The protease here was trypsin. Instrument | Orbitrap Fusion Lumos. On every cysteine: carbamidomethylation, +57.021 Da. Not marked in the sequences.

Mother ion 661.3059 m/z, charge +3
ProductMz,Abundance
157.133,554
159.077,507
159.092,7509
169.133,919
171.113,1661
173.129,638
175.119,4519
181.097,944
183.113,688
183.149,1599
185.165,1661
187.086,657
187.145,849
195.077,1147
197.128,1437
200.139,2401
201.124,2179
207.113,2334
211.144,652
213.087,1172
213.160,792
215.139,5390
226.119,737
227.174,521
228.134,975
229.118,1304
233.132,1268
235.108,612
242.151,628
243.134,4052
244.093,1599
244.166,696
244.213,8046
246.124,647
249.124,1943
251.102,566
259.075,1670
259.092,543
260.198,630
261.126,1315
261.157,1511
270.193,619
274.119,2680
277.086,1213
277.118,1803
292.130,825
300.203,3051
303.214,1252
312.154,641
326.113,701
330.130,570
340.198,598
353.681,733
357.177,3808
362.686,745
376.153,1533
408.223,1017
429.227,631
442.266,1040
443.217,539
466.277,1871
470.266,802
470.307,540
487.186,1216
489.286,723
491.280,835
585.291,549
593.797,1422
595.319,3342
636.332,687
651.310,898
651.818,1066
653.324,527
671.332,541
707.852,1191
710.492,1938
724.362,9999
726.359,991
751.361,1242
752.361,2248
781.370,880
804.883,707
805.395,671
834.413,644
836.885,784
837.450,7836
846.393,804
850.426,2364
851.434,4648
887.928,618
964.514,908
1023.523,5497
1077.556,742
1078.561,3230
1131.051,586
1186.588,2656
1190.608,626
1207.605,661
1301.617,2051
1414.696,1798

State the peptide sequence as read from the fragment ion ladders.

The uncharged mass of the precursor at m/z 661.3059 (3+) is 1980.896 Da.

For the y series, read from the C-terminus and start from water plus a proton (19.018):
y1 175.119: +156.101 = R
y2 303.214: +128.095 = K
y3 466.277: +163.063 = Y
y4 595.319: +129.042 = E
y5 724.362: +129.043 = E
y6 837.450: +113.088 = L/I
y7 1023.523: +186.073 = W
y8 1186.588: +163.065 = Y
y9 1301.617: +115.029 = D
y10 1414.696: +113.079 = L/I
Last y ion to whole peptide (MH+): 567.21 = a gap (residues unknown)

Partial sequence: <567.21>LDYWLEEYKR. Leu and Ile weigh the same, so both are written L.

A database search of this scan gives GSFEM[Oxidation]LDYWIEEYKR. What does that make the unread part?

The gap of 567.21 is GSFEM[Oxidation], calculated 567.200.
Calculated mass 1980.893 Da; observed 1980.896 Da.

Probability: 0.99
What each peak is: 175.119 (y1) | 303.214 (y2) | 466.277 (y3) | 595.319 (y4) | 724.362 (y5) | 362.686 (y5²⁺) | 837.450 (y6) | 1023.523 (y7) | 1186.588 (y8) | 593.797 (y8²⁺) | 1301.617 (y9) | 651.310 (y9²⁺) | 1414.696 (y10) | 707.852 (y10²⁺) | 781.370 (y11²⁺) | 292.130 (b3) | 353.681 (y5-H2O²⁺) | 836.885 (y12-H2O²⁺) | 274.119 (b3-H2O) | 376.153 (M[Oxidation]LD internal) | 159.092 (imm(W)) | 651.818 (y9²⁺ 13C)
Probably co-isolated: LENIVDDLFNK (2+), giving 243.134 (b2) | 261.157 (y2) | 357.177 (b3) | 408.223 (y3) | 636.332 (y5) | 751.361 (y6) | 850.426 (y7) | 1077.556 (y9)